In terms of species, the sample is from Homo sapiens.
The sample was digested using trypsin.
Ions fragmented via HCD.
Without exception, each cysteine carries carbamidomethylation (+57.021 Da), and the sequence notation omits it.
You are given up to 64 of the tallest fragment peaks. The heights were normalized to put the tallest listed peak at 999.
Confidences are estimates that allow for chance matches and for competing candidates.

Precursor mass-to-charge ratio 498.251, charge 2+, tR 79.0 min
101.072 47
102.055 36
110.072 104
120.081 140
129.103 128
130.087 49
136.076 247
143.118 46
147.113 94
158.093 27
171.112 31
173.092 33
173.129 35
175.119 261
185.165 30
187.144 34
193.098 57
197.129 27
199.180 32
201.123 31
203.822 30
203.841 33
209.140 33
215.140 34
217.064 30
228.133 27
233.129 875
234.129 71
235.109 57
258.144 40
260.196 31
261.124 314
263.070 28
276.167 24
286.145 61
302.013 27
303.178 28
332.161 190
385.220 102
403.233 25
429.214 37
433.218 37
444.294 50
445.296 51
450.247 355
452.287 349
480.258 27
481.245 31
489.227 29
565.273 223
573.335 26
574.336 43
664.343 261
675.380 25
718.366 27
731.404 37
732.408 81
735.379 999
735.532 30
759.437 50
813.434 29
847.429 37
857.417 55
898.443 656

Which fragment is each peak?
175.119 [y1 +R] | 303.178 [y2 +Q] | 450.247 [y3 +F] | 565.273 [y4 +D] | 664.343 [y5 +V] | 735.379 [y6 +A] | 898.443 [y7 +Y] | 261.124 [b2 +PY] | 332.161 [b3 +A] | 158.093 [y1-17] | 433.218 [y3-17] | 233.129 [a2] | 143.118 [internal AV-28] | 171.112 [internal AV] | 235.109 [internal YA] | 101.072 [imm Q] | 120.081 [imm F] | 136.076 [imm Y]

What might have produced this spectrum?
* PYAVDFQR	very high

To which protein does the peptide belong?
1,4-alpha-glucan-branching enzyme (GBE1, Q04446), residues 40 to 47.

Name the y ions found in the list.
y1, y2, y3, y4, y5, y6 and y7.

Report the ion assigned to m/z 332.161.
For m/z 332.161, the assignment is b3: the first 3 residues (PYA), charge 1+.

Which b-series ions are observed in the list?
b2 and b3.